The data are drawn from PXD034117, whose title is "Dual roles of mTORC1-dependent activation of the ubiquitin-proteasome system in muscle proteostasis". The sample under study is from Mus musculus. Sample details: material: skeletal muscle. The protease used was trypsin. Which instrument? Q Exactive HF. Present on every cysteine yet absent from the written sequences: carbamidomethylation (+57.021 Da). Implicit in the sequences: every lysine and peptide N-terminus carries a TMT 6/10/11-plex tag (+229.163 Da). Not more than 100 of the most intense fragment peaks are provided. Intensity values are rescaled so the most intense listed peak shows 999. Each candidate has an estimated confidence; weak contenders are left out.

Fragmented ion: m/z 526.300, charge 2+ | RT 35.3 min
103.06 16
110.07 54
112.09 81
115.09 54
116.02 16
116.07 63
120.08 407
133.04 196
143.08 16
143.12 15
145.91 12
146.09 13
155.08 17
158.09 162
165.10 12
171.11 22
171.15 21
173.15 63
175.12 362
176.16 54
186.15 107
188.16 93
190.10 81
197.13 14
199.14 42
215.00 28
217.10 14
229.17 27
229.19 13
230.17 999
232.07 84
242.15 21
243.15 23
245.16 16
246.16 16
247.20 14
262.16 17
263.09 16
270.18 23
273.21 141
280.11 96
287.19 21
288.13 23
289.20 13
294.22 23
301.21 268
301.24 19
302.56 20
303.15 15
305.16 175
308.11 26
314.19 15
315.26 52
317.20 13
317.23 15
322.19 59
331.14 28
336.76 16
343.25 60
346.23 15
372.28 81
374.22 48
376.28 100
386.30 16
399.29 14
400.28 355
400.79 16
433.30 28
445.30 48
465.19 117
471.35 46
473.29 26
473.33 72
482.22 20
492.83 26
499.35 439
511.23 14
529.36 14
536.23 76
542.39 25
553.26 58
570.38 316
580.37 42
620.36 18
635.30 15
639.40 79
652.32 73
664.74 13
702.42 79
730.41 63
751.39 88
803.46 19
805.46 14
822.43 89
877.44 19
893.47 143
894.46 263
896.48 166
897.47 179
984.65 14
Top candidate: AVVACFR
Confidence in the match: 0.99
Mods: only the fixed ones
Chemical formula: C44[13C]4H79N12[15N]O11S
Theoretical neutral mass: 1050.5847 Da
Explained intensity: 65%
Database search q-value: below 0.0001
Peak annotations:
Imm-R-NH3: 112.09
Imm-F: 120.08
Imm-C(cam): 133.04
internal VA-CO: 143.12
y1-NH3: 158.09
internal VA: 171.11
internal VV-CO: 171.15
y1: 175.12
internal VV: 199.14
cleaved tag: 230.17
internal AC: 232.07
internal VVA: 270.18
a1: 273.21
internal CF-CO: 280.11
b1: 301.21
y2-NH3: 305.16
internal CF: 308.11
y2: 322.19
internal VAC: 331.14
a2: 372.28
b2: 400.28
y3-NH3: 465.19
a3: 471.35
y3: 482.22
b3: 499.35
y4-NH3: 536.23
a4: 542.39
y4: 553.26
b4: 570.38
y5-NH3: 635.30
y5: 652.32
a5: 702.42
b5: 730.41
y6: 751.39